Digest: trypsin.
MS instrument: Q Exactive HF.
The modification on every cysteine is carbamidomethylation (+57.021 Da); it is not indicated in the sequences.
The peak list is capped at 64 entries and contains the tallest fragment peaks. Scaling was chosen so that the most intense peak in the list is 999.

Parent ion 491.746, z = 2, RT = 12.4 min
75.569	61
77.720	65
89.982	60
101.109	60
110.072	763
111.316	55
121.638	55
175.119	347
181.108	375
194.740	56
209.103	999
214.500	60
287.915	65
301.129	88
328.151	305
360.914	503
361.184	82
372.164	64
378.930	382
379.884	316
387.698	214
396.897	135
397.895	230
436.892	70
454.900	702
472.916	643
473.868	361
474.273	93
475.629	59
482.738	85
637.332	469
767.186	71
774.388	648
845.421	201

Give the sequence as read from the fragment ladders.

Neutral mass 981.477 Da (precursor m/z 491.746, 2+).

With water plus a proton (19.018) as the starting point, the y ladder from the C-terminus reads:
y1 175.119: +156.101 = R
y? 361.184: +186.065 = tentatively W, or A + D, or E + G, order unknown
y? 474.273: +113.089 = L/I
y? 637.332: +163.059 = Y
y? 774.388: +137.056 = H
y? 845.421: +71.033 = A
Whole peptide (MH+) minus the last y ion: 137.06 = H

Partial sequence: HAHYL{186.065}R. Mass does not tell L from I, so L stands for either.

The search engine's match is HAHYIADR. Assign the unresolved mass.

AD accounts for the 186.065 gap (calc. 186.064).
Total: 981.478 Da calculated, 981.477 Da from the precursor.

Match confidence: 99%
Peak labels: 110.072 imm. H; 175.119 y1; 181.108 a2; 209.103 b2; 301.129 internal-HY; 328.151 b3-H2O; 361.184 y3; 372.164 internal-AHY; 387.698 y6++; 474.273 y4; 482.738 prec-H2O++; 637.332 y5; 774.388 y6; 845.421 y7